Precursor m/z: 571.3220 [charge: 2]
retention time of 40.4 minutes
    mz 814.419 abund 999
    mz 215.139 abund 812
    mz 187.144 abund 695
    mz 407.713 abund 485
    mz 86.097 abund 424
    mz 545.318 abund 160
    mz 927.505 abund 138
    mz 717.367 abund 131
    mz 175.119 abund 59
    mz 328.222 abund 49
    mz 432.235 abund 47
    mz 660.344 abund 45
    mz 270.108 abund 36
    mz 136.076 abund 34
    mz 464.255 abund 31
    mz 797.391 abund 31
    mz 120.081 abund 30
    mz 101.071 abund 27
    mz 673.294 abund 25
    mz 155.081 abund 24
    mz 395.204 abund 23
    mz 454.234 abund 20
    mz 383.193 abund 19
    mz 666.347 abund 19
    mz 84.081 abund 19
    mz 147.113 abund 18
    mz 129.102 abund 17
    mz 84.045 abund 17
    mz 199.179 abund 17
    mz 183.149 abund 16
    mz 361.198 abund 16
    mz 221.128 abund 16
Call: TIIPGDIAWR [99%]
Elemental formula: C53H84N14O14
Precursor error: +0.3 ppm
Bonds covered: 8 of 9
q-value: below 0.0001
Source protein: Alanine--tRNA ligase (NEZAVI_LOCUS494, A0A9P0DY89)
Residues the ladder does not order: T1-I2
Fragment ions: 175.119 (y1), 361.198 (y2), 432.235 (y3), 545.318 (y4), 660.344 (y5), 717.367 (y6), 814.419 (y7), 407.713 (y7^2), 927.505 (y8), 464.255 (y8^2), 215.139 (b2), 328.222 (b3), 797.391 (y7-17), 187.144 (a2), 155.081 (PG internal), 270.108 (PGD internal), 383.193 (IPGD internal), 86.097 (immonium L/I)

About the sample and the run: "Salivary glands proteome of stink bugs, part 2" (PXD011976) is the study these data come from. This sample is of Nezara viridula origin. Sample conditions: material: salivary glands; sex and stage: mature female; extract: soluble protein extract, trypsin digest. Enzymatic digestion was performed using trypsin. The spectra were recorded on Q Exactive Plus.